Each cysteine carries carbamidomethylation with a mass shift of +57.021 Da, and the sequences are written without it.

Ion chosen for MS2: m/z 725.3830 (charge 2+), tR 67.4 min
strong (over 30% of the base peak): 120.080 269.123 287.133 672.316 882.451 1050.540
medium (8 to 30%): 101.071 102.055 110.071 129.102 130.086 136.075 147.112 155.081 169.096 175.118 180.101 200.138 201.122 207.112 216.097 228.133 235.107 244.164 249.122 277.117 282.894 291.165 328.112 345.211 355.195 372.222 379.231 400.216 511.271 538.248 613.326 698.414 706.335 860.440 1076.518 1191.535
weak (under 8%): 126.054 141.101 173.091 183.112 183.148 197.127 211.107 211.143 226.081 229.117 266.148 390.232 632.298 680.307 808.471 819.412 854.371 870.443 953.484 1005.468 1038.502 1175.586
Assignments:
mz,ion
147.112,y1
345.211,y3
672.316,y6
882.451,y8
953.484,y9
1050.540,y10
173.091,b2
287.133,b3
400.216,b4
129.102,y1-H2O
130.086,y1-NH3
155.081,b2-H2O
269.123,b3-H2O
372.222,a4
266.148,internal PAP
328.112,internal PDD
379.231,internal IPAP
538.248,internal PLPDD
Match: ATNIPAPLPDDPTK (confidence 0.99)
Chemical formula: C64H104N16O22
Monoisotopic mass: 1448.7511 Da
Error: +0.2 ppm
Explained intensity: 49%
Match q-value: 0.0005
Protein match: Dynactin subunit 4 (DCTN4, A0A671U0D3)
Protein positions: 87-100
Organism: Sparus aurata
Residues the ladder does not order: A1-T2, P7-L8, P9-D11, P12-T13

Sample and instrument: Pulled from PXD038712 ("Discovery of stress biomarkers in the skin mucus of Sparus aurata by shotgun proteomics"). Species sampled: Sparus aurata. Conditions of this sample: material: skin mucus; treatment: hypoxia. enzyme=trypsin. Recorded on Q Exactive.